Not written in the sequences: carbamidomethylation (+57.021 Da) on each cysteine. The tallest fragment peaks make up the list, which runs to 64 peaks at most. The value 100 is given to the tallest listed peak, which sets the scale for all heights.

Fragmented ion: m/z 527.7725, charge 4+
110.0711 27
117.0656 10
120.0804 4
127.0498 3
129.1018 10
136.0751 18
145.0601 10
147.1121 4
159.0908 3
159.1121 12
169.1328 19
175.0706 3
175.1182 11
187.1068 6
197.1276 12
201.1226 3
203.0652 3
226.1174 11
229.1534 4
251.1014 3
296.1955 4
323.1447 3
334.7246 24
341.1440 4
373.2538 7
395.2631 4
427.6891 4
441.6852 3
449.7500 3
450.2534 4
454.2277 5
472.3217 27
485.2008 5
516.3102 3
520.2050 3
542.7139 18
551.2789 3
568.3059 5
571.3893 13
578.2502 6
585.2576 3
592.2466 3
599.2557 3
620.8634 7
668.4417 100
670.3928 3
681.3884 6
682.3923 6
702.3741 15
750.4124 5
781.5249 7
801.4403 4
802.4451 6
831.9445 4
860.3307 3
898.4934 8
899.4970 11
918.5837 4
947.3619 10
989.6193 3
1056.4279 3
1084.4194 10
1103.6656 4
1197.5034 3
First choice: GSVSDYCVHNAHIPVVVVR
Conf.: confident, 99%
Elemental formula: C92H146N28O27S
Mass error: -1.1 ppm
Matched intensity: 65%
Bonds covered: 14 of 18
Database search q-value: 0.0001
From protein: Uncharacterized protein LOC116304096 (LOC116304096, A0A6P8IR66)
Order not shown by the fragments: G1-S2, V3-D5
Fragment assignments: 110.0711 = imm H, 117.0656 = a2, 127.0498 = b2-18, 136.0751 = imm Y, 145.0601 = b2, 159.1121 = int. SV-28, 169.1328 = int. PV-28, 175.0706 = int. SD-28, 175.1182 = y1, 187.1068 = int. SV, 197.1276 = int. PV, 203.0652 = int. SD, 226.1174 = b3-18, 296.1955 = int. PVV, 323.1447 = int. HNA, 334.7246 = y6(2+), 373.2538 = y3, 395.2631 = int. PVVV, 472.3217 = y4, 571.3893 = y5, 620.8634 = y11(2+), 668.4417 = y6, 670.3928 = y12(2+), 750.4124 = y13(2+), 781.5249 = y7, 831.9445 = y14(2+), 918.5837 = y8, 989.6193 = y9, 1103.6656 = y10

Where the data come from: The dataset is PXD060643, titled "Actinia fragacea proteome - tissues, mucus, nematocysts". The specimen is from Actinia fragacea. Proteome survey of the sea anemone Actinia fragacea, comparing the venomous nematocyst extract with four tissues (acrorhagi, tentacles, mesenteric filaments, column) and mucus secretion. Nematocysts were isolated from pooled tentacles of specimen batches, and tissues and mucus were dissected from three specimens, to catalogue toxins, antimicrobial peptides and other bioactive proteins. Recorded for this sample: extract: SDT buffer protein extract, trypsin digest. Enzyme: trypsin. Note that the data were acquired on Q Exactive HF with HCD fragmentation.